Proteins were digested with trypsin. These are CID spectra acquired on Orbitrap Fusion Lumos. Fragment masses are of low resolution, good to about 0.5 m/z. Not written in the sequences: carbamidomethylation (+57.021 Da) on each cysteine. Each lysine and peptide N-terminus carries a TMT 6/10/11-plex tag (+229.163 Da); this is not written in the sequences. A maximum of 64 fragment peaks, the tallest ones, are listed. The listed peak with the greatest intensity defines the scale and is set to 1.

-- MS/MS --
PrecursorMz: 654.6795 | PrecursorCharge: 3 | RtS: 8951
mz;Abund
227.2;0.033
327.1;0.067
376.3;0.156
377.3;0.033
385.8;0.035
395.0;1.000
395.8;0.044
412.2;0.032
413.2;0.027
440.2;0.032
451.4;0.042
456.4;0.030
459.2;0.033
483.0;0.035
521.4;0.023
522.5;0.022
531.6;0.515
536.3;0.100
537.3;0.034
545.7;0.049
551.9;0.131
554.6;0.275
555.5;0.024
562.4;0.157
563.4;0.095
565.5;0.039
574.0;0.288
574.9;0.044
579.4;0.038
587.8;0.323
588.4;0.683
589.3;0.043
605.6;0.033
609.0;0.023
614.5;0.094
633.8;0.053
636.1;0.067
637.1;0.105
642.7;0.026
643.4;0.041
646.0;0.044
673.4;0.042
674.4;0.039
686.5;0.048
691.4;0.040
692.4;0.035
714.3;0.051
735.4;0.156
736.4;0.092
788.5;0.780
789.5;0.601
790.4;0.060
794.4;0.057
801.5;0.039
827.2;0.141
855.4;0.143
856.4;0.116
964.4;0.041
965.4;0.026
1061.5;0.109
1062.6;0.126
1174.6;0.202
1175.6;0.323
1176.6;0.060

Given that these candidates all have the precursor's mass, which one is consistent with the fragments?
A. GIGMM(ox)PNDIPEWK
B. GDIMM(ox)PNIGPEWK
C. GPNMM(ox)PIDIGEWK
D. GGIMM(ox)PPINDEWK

Answer: A

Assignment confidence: 95%
Fragment assignments:
  376.3 y1
  377.3 y1 isotope
  395.0 y4++
  451.4 y5++
  531.6 b8++
  562.4 y2
  587.8 b9++
  588.4 b4
  589.3 b4 isotope
  614.5 y8++
  673.4 y3-H2O
  691.4 y3
  735.4 b5
  736.4 b5 isotope
  788.5 y4
  1061.5 b8
  1174.6 b9